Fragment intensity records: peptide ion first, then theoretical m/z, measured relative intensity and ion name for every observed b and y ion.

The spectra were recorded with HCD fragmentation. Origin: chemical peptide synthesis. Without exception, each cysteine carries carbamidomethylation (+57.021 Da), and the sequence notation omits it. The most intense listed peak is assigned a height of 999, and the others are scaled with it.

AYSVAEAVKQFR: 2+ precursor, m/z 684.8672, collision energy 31
175.119	124	y1
235.108	364	b2
322.140	415	b3
322.187	106	y2
374.727	18	y6 2+
421.208	62	b4
439.248	88	y7 2+
450.246	202	y3
474.767	272	y8 2+
492.245	38	b5
524.301	221	y9 2+
567.817	639	y10 2+
578.341	386	y4
597.811	10	b11 2+
621.288	45	b6
649.349	209	y11 2+
677.409	320	y5
692.325	51	b7
748.446	503	y6
791.393	13	b8
877.489	553	y7
948.526	999	y8
1047.595	201	y9
1134.627	405	y10
1194.615	22	b11
1297.690	9	y11

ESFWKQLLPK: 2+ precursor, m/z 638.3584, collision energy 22
147.113	34	y1
217.082	37	b2
244.166	999	y2
357.250	98	y3
364.150	64	b3
456.787	38	y7 2+
460.237	12	b7 2+
470.334	27	y4
516.779	16	b8 2+
530.321	240	y8 2+
550.230	45	b4
573.837	207	y9 2+
598.392	111	y5
678.325	21	b5
726.487	134	y6
806.383	21	b6
912.567	116	y7
919.467	84	b7
1032.551	449	b8
1059.635	23	y8

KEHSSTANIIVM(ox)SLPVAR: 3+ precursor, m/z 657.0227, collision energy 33
175.119	671	y1
221.642	75	y4 2+
246.156	132	y2
258.145	26	b2
335.661	24	b6 2+
345.224	52	y3
371.180	77	b7 2+
395.218	85	y7 2+
428.201	750	b8 2+
442.277	999	y4
444.752	92	y8 2+
482.236	39	b4
484.743	756	b9 2+
541.285	163	b10 2+
555.361	167	y5
590.820	67	b11 2+
642.393	687	y6
664.337	69	b12 2+
670.315	46	b6
741.353	120	b7
789.429	498	y7
812.922	35	b15 2+
855.396	603	b8
888.497	496	y8
920.983	94	y17 2+
968.480	452	b9
1001.581	78	y9
1081.564	145	b10
1180.632	39	b11